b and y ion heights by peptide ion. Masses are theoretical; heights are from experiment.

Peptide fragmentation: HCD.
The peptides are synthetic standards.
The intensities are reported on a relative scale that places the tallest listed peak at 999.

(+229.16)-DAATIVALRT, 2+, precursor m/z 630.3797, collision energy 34
120.066	30 <y1>
276.167	170 <y2>
345.197	969 <b1>
389.251	90 <y3>
416.234	320 <b2>
460.288	130 <y4>
487.271	300 <b3>
559.356	120 <y5>
570.851	999 <b9(2+)>
588.319	579 <b4>
672.440	100 <y6>
701.403	649 <b5>
773.488	110 <y7>
800.472	340 <b6>
844.525	130 <y8>
871.509	380 <b7>
915.562	360 <y9>
984.593	80 <b8>

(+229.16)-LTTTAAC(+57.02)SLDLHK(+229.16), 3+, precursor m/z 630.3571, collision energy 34
257.171	729 <y2(2+)>
313.713	330 <y3(2+)>
343.254	100 <b1>
371.226	170 <y4(2+)>
376.276	859 <y1>
427.768	110 <y5(2+)>
444.302	50 <b2>
471.285	100 <y6(2+)>
513.335	999 <y2>
545.350	70 <b3>
551.300	70 <y7(2+)>
586.818	40 <y8(2+)>
626.419	320 <y3>
646.397	220 <b4>
672.861	20 <y10(2+)>
717.434	430 <b5>
741.446	410 <y4>
757.398	60 <b12(2+)>
773.908	40 <y12(2+)>
788.472	500 <b6>
854.530	100 <y5>
941.562	110 <y6>
948.502	160 <b7>
1035.534	150 <b8>
1101.592	40 <y7>
1148.618	30 <b9>
1172.630	20 <y8>
1243.667	10 <y9>
1263.645	260 <b10>
1376.729	60 <b11>

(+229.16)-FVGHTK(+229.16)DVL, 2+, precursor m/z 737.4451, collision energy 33
231.170	40 <y2>
377.239	250 <b1>
476.307	160 <b2>
533.328	90 <b3>
564.850	120 <b6(2+)>
622.364	999 <b7(2+)>
670.387	70 <b4>
671.898	450 <b8(2+)>
703.455	70 <y4>
771.435	50 <b5>
804.503	100 <y5>
941.562	60 <y6>
998.583	160 <y7>
1097.652	140 <y8>

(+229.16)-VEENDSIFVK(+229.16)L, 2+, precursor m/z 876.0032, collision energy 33
329.239	619 <b1>
458.281	490 <b2>
489.360	809 <y2>
587.324	330 <b3>
588.428	360 <y3>
701.367	140 <b4>
735.497	500 <y4>
810.456	999 <b10(2+)>
816.394	989 <b5>
848.581	70 <y5>
903.426	270 <b6>
935.613	619 <y6>
1016.510	280 <b7>
1050.640	80 <y7>
1163.578	260 <b8>
1262.647	240 <b9>
1293.725	150 <y9>
1422.768	180 <y10>

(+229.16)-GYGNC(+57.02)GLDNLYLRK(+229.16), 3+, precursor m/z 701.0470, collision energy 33
287.192	70 <b1>
323.234	10 <y3(2+)>
376.276	170 <y1>
404.766	20 <y4(2+)>
450.255	60 <b2>
461.308	40 <y5(2+)>
507.276	30 <b3>
518.329	999 <y6(2+)>
532.377	10 <y2>
575.843	30 <y7(2+)>
621.319	80 <b4>
645.461	10 <y3>
660.896	40 <y9(2+)>
740.911	40 <y10(2+)>
781.350	50 <b5>
797.932	30 <y11(2+)>
808.524	20 <y4>
826.443	100 <y12(2+)>
838.372	90 <b6>
863.433	50 <b13(2+)>
907.975	50 <y13(2+)>
951.456	40 <b7>
1035.651	30 <y6>
1066.483	230 <b8>
1150.678	10 <y7>
1180.525	30 <b9>
1293.609	10 <b10>